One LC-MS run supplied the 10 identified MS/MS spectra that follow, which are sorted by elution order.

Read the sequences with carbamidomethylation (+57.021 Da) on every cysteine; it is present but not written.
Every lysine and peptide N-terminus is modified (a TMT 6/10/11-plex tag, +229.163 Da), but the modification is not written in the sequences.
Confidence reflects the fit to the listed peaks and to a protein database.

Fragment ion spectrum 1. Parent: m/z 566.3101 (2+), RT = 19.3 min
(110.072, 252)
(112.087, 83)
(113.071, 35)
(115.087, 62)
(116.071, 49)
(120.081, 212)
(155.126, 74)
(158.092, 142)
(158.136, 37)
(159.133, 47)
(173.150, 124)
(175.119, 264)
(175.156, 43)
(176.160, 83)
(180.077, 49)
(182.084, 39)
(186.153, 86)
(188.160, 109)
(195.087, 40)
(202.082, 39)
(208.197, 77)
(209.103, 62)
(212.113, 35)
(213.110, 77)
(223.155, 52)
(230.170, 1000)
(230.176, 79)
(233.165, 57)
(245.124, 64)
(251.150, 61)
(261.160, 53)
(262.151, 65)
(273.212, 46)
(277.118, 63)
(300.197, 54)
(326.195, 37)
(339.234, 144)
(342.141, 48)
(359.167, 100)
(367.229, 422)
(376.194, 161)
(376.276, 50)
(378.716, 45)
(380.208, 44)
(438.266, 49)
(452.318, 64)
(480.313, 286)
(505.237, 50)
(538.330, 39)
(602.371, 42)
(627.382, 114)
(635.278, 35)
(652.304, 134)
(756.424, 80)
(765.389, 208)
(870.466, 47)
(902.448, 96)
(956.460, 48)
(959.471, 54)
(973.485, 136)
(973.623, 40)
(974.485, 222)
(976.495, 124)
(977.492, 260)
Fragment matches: y1 +R (175.119); y2 +S (262.151); y3 +N (376.194); y4 +E (505.237); y5 +F (652.304); y6 +L (765.389); b1 +H (367.229); b2 +L (480.313); b3 +F (627.382); b4 +E (756.424); b4++ (378.716); b5 +N (870.466); y1-NH3 (158.092); y2-NH3 (245.124); y3-NH3 (359.167); y5-NH3 (635.278); a1 (339.234); a2 (452.318); int(NS) (202.082); int(LF-CO) (233.165); int(LF) (261.160); int(FE) (277.118); Imm-H (110.072); Imm-R-NH3 (112.087); Imm-F (120.081); intact tag (230.170)
Interpretation: HLFENSR - 99%
Backbone bonds with an ion: 6 of 6
Residues whose order the peaks leave open: none

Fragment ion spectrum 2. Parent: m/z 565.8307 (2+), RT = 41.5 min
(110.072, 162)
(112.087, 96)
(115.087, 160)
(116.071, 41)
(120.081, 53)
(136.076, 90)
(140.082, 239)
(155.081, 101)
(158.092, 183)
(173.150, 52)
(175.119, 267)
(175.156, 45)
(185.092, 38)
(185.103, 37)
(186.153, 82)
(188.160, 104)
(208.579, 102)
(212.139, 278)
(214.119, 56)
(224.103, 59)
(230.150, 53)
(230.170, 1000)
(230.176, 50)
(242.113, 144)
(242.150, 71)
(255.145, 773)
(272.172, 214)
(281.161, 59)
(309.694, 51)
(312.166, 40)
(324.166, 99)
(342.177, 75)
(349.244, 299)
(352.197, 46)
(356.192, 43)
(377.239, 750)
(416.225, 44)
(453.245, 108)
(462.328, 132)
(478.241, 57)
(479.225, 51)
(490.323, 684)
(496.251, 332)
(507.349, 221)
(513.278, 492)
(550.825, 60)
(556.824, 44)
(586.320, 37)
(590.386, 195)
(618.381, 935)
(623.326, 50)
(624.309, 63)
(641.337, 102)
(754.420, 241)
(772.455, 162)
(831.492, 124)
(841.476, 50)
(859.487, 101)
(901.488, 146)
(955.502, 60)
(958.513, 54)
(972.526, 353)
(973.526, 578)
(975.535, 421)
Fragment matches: y1 +R (175.119); y2 +P (272.172); y4 +GS (416.225); y5 +P (513.278); y6 +Q (641.337); y7 +L (754.420); b1 +F (377.239); b2 +L (490.323); b3 +Q (618.381); b5 +PG (772.455); b6 +S (859.487); y1-NH3 (158.092); y2-NH3 (255.145); y3-NH3 (342.177); y5-NH3 (496.251); y6-H2O (623.326); y6-NH3 (624.309); y6-H2O++ (312.166); b6-H2O (841.476); a1 (349.244); a2 (462.328); a3 (590.386); a6 (831.492); prec-H2O++ (556.824); int(PG) (155.081); int(SP) (185.092); int(PGS-H2O) (224.103); int(PGS) (242.113); int(LQ) (242.150); Imm-R-NH3 (112.087); Imm-F (120.081); intact tag (230.170)
Interpretation: FLQPGSPR - 99%
Backbone bonds with an ion: 7 of 7
Residues whose order the peaks leave open: none

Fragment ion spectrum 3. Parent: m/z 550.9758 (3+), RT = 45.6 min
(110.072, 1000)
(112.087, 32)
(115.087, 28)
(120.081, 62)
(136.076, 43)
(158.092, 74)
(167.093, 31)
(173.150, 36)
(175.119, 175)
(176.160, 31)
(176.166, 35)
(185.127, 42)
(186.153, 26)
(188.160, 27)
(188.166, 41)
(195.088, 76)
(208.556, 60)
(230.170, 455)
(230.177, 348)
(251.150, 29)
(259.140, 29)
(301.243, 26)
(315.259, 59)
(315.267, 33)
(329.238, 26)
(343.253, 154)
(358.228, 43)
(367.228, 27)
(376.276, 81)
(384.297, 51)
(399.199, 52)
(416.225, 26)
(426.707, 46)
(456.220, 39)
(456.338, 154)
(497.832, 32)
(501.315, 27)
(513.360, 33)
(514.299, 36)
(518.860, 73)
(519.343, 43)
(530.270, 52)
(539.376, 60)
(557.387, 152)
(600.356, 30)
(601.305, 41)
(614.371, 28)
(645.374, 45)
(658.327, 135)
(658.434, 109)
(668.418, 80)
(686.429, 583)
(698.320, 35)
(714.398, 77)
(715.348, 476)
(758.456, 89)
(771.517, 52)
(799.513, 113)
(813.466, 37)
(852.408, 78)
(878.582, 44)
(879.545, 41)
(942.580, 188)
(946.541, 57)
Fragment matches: y1 +R (175.119); y4 +PSG (416.225); y6 +GG (530.270); y7 +A (601.305); y8 +G (658.327); y9 +G (715.348); y10 +H (852.408); y10++ (426.707); b1 +L (343.253); b2 +L (456.338); b3 +T (557.387); b4 +E (686.429); b5 +I (799.513); y1-NH3 (158.092); y4-NH3 (399.199); y5-NH3 (456.220); y9-NH3 (698.320); b3-H2O (539.376); b4-H2O (668.418); a1 (315.259); a4 (658.434); a5 (771.517); int(HG-CO) (167.093); int(HG) (195.088); int(IH) (251.150); Imm-H (110.072); Imm-R-NH3 (112.087); intact tag (230.170)
Interpretation: LLTEIHGGAGGPSGR - 99%
Backbone bonds with an ion: 11 of 14
Residues whose order the peaks leave open: P12-G14

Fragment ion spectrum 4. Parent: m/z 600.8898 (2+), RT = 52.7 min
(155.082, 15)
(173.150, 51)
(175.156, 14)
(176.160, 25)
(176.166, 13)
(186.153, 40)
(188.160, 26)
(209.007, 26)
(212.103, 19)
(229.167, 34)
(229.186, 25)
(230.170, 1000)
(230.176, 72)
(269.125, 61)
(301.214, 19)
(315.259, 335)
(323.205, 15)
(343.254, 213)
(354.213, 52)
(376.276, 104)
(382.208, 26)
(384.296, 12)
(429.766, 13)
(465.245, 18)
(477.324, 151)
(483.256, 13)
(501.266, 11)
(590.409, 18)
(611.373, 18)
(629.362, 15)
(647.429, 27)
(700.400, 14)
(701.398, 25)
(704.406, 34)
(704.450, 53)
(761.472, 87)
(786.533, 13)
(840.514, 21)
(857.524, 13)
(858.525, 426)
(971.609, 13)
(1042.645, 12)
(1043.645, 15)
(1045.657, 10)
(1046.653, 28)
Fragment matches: y1 +K (376.276); y2 +T (477.324); y3 +I (590.409); y4 +G (647.429); y5 +G (704.450); y6 +G (761.472); y7 +P (858.525); y7++ (429.766); b1 +I (343.254); b5 (611.373); y7-H2O (840.514); a1 (315.259); int(PG) (155.082); int(PGG) (212.103); int(PGGG) (269.125); int(PGGGI) (382.208); int(PGGGIT) (483.256); intact tag (230.170)
Interpretation: IPGGGITK - 99%
Backbone bonds with an ion: 7 of 7
Residues whose order the peaks leave open: none

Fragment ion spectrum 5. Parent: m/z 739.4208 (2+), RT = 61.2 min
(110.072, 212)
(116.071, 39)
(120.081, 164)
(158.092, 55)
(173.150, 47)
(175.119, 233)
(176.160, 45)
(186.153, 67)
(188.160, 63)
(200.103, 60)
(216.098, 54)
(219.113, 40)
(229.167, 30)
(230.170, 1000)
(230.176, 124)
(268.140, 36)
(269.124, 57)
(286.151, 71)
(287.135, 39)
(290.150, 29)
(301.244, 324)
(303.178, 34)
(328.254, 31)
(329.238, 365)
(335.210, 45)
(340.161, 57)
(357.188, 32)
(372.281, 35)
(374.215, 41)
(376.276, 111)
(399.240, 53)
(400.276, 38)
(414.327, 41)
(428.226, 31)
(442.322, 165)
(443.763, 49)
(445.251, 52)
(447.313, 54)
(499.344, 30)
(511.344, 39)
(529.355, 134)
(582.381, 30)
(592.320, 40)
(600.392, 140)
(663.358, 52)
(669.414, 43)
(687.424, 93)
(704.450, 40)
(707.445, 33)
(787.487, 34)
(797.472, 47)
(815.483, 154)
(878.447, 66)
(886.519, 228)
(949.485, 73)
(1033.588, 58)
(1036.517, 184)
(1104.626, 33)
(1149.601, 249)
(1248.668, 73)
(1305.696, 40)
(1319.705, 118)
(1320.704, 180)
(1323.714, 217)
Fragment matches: y1 +R (175.119); y2 +Q (303.178); y3 +A (374.215); y4 +A (445.251); y5 +F (592.320); y6 +A (663.358); y8 +SQ (878.447); y9 +A (949.485); y10 +S (1036.517); y11 +L (1149.601); b1 +V (329.238); b2 +L (442.322); b3 +S (529.355); b4 +A (600.392); b5 +S (687.424); b6 +Q (815.483); b7 +A (886.519); b8 +F (1033.588); b9 +A (1104.626); y1-NH3 (158.092); y2-NH3 (286.151); y3-NH3 (357.188); y4-NH3 (428.226); b3-H2O (511.344); b4-H2O (582.381); b5-H2O (669.414); b6-H2O (797.472); a1 (301.244); a2 (414.327); a6 (787.487); int(QA) (200.103); int(SQ) (216.098); int(AF) (219.113); int(ASQ-H2O) (269.124); int(ASQ) (287.135); int(AFA) (290.150); Imm-F (120.081); intact tag (230.170)
Interpretation: VLSASQAFAAQR - 99%
Backbone bonds with an ion: 11 of 11
Residues whose order the peaks leave open: none

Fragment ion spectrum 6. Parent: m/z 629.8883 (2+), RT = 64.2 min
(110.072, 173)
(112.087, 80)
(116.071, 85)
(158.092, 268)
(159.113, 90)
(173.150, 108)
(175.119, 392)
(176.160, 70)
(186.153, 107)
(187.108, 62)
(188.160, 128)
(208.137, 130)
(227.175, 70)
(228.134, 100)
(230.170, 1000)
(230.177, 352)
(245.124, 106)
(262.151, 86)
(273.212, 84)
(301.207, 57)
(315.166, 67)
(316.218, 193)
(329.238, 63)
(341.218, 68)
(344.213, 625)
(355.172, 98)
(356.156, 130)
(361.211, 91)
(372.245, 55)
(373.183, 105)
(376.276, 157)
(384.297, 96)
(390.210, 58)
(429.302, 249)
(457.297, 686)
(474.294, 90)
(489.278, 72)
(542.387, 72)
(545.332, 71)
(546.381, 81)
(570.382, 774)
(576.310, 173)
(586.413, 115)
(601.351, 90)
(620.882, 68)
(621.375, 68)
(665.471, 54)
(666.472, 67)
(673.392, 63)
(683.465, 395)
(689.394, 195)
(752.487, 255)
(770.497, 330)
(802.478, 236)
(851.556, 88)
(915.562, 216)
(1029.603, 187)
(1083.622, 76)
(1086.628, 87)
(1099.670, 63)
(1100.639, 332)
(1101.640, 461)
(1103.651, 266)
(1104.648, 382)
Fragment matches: y1 +R (175.119); y2 +S (262.151); y3 +Q (390.210); y4 +V (489.278); y5 +S (576.310); y6 +I (689.394); y7 +L (802.478); y8 +L (915.562); b1 +N (344.213); b2 +L (457.297); b3 +L (570.382); b4 +I (683.465); b5 +S (770.497); y1-NH3 (158.092); y2-NH3 (245.124); y3-NH3 (373.183); b5-H2O (752.487); b6-H2O (851.556); a1 (316.218); a2 (429.302); a3 (542.387); prec-H2O++ (620.882); prec-NH3++ (621.375); int(SV-CO) (159.113); int(SV) (187.108); int(LL) (227.175); int(VQ) (228.134); int(SVQ) (315.166); Imm-R-NH3 (112.087); intact tag (230.170)
Interpretation: NLLISVQSR - 99%
Backbone bonds with an ion: 8 of 8
Residues whose order the peaks leave open: none

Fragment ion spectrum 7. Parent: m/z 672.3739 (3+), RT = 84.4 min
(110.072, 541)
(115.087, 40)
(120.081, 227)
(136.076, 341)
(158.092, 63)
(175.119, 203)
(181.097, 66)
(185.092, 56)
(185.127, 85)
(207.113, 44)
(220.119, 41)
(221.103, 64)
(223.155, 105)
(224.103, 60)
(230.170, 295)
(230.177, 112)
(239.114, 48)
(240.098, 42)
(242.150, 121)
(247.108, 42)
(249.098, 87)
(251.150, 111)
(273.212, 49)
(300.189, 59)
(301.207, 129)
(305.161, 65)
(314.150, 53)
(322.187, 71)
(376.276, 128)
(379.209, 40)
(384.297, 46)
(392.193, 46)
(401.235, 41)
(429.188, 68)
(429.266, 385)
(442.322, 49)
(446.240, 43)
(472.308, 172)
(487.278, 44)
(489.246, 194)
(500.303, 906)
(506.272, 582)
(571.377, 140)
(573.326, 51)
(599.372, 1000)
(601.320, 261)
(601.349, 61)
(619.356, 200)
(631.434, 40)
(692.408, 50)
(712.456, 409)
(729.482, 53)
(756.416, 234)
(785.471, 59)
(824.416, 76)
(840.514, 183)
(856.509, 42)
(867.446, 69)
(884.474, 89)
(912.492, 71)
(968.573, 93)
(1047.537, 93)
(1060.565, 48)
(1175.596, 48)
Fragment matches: y1 +R (175.119); y2 +F (322.187); y4 +PS (506.272); y5 +L (619.356); y6 +H (756.416); y7 +Q (884.474); y8 +Y (1047.537); y9 +Q (1175.596); b1 +A (301.207); b2 +Q (429.266); b3 +A (500.303); b4 +V (599.372); b5 +L (712.456); b6 +Q (840.514); b7 +Q (968.573); y1-NH3 (158.092); y2-NH3 (305.161); y3-NH3 (392.193); y4-NH3 (489.246); y5-H2O (601.349); y7-NH3 (867.446); b14-NH3++ (912.492); a1 (273.212); a3 (472.308); a4 (571.377); int(PS) (185.092); int(HL-CO) (223.155); int(LQ) (242.150); int(HL) (251.150); int(QHL) (379.209); int(YQH) (429.188); Imm-H (110.072); Imm-F (120.081); Imm-Y (136.076); intact tag (230.170)
Interpretation: AQAVLQQYQHLPSFR - 99%
Backbone bonds with an ion: 13 of 14
Residues whose order the peaks leave open: P12-S13

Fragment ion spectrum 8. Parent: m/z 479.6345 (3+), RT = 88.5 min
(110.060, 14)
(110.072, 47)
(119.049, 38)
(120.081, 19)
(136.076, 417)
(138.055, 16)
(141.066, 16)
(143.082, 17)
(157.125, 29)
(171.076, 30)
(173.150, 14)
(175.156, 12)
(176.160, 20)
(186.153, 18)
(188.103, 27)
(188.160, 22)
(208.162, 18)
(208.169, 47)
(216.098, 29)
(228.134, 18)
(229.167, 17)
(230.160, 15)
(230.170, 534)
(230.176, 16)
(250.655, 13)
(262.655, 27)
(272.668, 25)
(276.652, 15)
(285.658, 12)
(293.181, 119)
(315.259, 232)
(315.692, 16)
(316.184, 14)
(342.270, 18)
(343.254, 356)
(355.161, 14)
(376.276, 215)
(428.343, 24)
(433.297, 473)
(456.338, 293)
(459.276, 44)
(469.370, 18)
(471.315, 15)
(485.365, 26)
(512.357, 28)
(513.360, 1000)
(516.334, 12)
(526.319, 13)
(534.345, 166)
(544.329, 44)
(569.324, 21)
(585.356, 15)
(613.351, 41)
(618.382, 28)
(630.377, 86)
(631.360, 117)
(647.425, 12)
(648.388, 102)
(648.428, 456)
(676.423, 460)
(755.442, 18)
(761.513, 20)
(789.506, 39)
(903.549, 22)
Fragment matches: y1 +K (376.276); y2 +G (433.297); y3 +T (534.345); y4 +N (648.388); b1 +I (343.254); b2 +L (456.338); b3 +G (513.360); b4 +Y (676.423); b5 +I (789.506); b6 +N (903.549); y3-H2O (516.334); y4-H2O (630.377); y4-NH3 (631.360); y4-H2O++ (315.692); y4-NH3++ (316.184); a1 (315.259); a2 (428.343); a3 (485.365); a4 (648.428); a5 (761.513); int(NT-CO) (188.103); int(NT) (216.098); int(IN) (228.134); Imm-Y (136.076); intact tag (230.170)
Interpretation: ILGYINTGK - 99%
Backbone bonds with an ion: 8 of 8
Residues whose order the peaks leave open: none

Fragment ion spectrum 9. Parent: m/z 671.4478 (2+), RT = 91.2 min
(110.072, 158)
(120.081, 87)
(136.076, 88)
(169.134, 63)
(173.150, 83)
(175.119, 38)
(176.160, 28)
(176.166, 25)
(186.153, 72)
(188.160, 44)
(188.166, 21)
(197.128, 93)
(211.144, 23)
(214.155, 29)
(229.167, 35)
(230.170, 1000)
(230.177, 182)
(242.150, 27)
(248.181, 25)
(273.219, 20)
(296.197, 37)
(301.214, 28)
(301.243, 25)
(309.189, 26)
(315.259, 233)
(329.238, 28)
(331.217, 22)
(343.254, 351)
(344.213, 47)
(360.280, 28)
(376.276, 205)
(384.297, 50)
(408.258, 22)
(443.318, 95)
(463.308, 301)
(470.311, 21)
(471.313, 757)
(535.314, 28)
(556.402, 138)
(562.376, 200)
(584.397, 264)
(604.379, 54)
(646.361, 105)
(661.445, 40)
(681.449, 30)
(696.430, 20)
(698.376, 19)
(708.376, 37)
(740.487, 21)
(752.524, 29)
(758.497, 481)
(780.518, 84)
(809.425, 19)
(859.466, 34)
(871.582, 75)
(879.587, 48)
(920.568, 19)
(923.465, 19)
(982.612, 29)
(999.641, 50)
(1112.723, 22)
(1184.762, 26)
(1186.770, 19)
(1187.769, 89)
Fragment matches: y1 +K (376.276); y2 +S (463.308); y3 +V (562.376); y4 +V (661.445); y5 +P (758.497); y6 +L (871.582); y7 +Q (999.641); b1 +I (343.254); b2 +Q (471.313); b3 +L (584.397); b4 +P (681.449); b5 +V (780.518); b6 +V (879.587); y5-H2O (740.487); y7-NH3 (982.612); a1 (315.259); a2 (443.318); a3 (556.402); a5 (752.524); int(PV-CO) (169.134); int(PV) (197.128); int(LP) (211.144); int(QL-CO) (214.155); int(QL) (242.150); int(PVV) (296.197); intact tag (230.170)
Interpretation: IQLPVVSK - 99%
Backbone bonds with an ion: 7 of 7
Residues whose order the peaks leave open: none

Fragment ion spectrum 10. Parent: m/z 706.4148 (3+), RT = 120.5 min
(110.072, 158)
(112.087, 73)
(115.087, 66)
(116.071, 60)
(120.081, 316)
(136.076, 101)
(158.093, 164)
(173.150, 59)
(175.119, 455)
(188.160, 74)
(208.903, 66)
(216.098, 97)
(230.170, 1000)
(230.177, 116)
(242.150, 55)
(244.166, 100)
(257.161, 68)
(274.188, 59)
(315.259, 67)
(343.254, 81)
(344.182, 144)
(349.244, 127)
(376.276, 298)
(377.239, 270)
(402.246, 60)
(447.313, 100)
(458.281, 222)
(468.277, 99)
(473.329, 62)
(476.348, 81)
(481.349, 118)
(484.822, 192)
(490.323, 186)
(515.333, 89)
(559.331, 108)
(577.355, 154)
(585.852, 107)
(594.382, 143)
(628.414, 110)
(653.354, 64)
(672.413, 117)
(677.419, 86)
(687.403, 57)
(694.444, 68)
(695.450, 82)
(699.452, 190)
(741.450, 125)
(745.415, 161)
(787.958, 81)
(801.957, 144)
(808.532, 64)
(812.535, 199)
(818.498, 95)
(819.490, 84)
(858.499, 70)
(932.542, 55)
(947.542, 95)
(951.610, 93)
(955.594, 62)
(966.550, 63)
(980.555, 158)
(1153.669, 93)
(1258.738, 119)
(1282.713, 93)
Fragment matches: y1 +R (175.119); y2 +V (274.188); y3 +Q (402.246); y4 +L (515.333); y5 +L (628.414); y6 +A (699.452); y7 +L (812.535); y8++ +R (484.822); y10++ +SD (585.852); b1 +F (377.239); b2 +L (490.323); b3 +S (577.355); b5 +QI (818.498); b6 +E (947.542); b9++ +SDR (653.354); b11++ +LA (745.415); b12++ +L (801.957); b13++ +L (858.499); y1-NH3 (158.093); y2-NH3 (257.161); y8-NH3 (951.610); y10-NH3 (1153.669); y11-NH3 (1282.713); b4-H2O (687.403); a1 (349.244); int(SQ) (216.098); int(QI) (242.150); Imm-R-NH3 (112.087); Imm-F (120.081); intact tag (230.170)
Interpretation: FLSQIESDRLALLQVR - 99%
Backbone bonds with an ion: 13 of 15
Residues whose order the peaks leave open: Q4-I5, S7-D8
Probably co-isolated: LDTIFFAK (2+), giving y1 (376.276); y2 (447.313); b2 (458.281); b3 (559.331); y3 (594.382); b4 (672.413); y4 (741.450); b6 (966.550)

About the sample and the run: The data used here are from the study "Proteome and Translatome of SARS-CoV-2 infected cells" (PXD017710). Material from Homo sapiens was analysed. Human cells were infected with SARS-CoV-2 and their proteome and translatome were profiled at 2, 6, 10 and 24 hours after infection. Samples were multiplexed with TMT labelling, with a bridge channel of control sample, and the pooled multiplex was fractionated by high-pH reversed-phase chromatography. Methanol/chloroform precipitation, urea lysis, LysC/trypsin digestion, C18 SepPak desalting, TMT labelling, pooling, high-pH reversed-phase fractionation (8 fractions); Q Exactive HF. Sample details: run type: fraction series; material: cells; fraction: 7. The proteins underwent trypsin digestion. Which instrument and fragmentation? Q Exactive HF and HCD.